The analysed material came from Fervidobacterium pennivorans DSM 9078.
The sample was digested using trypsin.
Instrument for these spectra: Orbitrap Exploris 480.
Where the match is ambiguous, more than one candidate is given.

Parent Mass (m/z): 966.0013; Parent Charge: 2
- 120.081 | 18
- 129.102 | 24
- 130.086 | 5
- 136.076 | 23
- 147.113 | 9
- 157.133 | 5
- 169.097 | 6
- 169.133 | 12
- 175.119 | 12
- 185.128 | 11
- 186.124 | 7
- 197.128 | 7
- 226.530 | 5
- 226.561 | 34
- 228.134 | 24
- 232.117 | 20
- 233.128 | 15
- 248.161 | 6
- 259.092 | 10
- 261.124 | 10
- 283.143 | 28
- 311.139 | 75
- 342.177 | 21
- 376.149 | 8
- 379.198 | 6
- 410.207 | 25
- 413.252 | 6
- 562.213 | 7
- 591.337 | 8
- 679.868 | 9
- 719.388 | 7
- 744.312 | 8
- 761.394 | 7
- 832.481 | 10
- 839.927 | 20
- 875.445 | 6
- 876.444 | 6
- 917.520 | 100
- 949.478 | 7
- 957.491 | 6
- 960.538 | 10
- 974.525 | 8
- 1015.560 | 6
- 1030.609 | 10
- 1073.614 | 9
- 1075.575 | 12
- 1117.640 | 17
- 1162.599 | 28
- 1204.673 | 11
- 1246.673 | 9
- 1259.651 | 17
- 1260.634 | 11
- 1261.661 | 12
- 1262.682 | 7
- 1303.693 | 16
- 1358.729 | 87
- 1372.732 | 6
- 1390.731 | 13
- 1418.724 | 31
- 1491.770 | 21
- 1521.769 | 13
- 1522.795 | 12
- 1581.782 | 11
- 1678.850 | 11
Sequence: YFVYPVSTSNIETVVGR
Assignment confidence: 0.99
Other candidates: none found
Chemical formula: C89H135N21O27; Calculated mass: 1929.9836 Da; Intensity explained: 36%; Bonds covered: 8 of 16; From protein: Transcriptional regulator (Ferpe_0965, H9UC32); Location: 60-76; Observed mass: 1929.988 Da; Cleavage: one end was not made by the enzyme; Residues the ladder does not order: Y1-F2, S9-G16
Explained peaks: {"immonium F": 120.081, "immonium Y": 136.076, "y1": 175.119, "a2": 283.143, "b2": 311.139, "b3": 410.207, "y4-NH3": 413.252, "y13++": 679.868, "y14++": 761.394, "y9": 974.525, "y10": 1075.575, "y11": 1162.599, "y12": 1261.661, "y13": 1358.729, "y14": 1521.769}